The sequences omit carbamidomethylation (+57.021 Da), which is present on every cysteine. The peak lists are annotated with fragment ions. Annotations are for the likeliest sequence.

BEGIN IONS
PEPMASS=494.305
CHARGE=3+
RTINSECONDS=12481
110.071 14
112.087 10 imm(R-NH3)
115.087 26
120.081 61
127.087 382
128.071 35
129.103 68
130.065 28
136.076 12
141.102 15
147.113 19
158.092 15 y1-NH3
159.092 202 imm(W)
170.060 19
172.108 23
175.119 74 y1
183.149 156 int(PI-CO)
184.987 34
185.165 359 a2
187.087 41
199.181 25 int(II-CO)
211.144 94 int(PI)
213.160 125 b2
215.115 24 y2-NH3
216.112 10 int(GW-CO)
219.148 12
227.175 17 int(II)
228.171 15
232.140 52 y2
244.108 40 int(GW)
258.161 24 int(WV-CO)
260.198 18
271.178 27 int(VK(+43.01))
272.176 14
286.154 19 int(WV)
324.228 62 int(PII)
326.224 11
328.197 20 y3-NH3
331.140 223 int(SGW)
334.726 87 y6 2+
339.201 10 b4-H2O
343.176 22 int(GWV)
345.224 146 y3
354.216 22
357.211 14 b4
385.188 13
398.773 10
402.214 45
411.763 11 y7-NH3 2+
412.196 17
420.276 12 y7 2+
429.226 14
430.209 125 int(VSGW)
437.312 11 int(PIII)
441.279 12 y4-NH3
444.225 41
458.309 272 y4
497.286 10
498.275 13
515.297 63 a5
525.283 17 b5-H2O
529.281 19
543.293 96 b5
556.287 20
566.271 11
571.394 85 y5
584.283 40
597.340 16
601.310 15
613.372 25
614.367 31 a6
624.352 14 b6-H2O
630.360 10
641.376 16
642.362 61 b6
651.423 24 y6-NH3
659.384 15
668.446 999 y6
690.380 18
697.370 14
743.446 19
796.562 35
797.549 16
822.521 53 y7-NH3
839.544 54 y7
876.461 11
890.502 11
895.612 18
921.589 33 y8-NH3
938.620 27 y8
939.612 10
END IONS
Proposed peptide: LVSGWVK(+43.01)PIIIGR (confident)
Chemical formula: C70H117N19O16
Monoisotopic mass: 1479.8926 Da
Intensity explained: 74%
Cleavages seen: 10 of 12
Source protein: Isocitrate dehydrogenase [NADP] cytoplasmic (IDH1, O75874)
Residues: 120-132
Precursor neutral mass: 1479.893 Da
Residues the ladder does not order: L1-V2, S3-G4

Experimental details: The sample was sourced from Homo sapiens. Sample conditions: material: high-grade serous ovarian tumour tissue; clinical group: high-grade serous ovarian cancer. Proteolysis: trypsin. Tandem mass spectra were obtained by HCD.